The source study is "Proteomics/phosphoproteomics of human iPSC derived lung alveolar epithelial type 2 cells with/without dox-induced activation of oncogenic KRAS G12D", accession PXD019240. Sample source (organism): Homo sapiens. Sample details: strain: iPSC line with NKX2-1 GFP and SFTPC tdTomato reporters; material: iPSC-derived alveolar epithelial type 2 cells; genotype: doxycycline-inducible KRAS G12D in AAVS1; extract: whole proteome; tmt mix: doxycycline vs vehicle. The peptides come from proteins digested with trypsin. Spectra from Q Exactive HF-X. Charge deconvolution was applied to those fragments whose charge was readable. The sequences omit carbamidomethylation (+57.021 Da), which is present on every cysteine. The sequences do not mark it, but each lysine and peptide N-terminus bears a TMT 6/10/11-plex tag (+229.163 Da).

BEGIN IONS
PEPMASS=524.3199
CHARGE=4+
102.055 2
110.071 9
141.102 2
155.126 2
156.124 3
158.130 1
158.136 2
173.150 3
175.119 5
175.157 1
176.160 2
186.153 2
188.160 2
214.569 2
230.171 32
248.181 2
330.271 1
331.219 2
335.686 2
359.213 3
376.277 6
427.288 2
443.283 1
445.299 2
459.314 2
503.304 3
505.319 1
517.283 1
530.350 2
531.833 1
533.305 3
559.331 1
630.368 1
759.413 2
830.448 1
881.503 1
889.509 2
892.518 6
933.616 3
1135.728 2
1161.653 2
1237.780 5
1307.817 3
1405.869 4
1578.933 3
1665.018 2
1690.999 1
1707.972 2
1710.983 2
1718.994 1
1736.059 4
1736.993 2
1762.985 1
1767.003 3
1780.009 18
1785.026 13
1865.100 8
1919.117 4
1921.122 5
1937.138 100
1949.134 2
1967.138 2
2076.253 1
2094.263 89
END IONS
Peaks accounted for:
y1 +K	376.28
y2 +E	505.32
y4 +AK	933.62
y5++ +E	531.83
y9	1665.02
y10 +A	1736.06
b1 +E	359.21
b3 +AS	517.28
b7	1161.65
b10 +AKE	1718.99
a1	331.22
a10	1691.00
p	2094.26
immonium E	102.06
tag ion	230.17
Match: EASGTKEAKEK, 90%
PTMs: only the fixed ones | Elemental formula: C80[13C]16H164N18[15N]4O28 | Matched intensity: 38% | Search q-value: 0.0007 | Protein match: Chromodomain-helicase-DNA-binding protein 6 (CHD6, Q8TD26) | Residues: 159-169 | Taxon: Homo sapiens | Observed mass: 2093.250 Da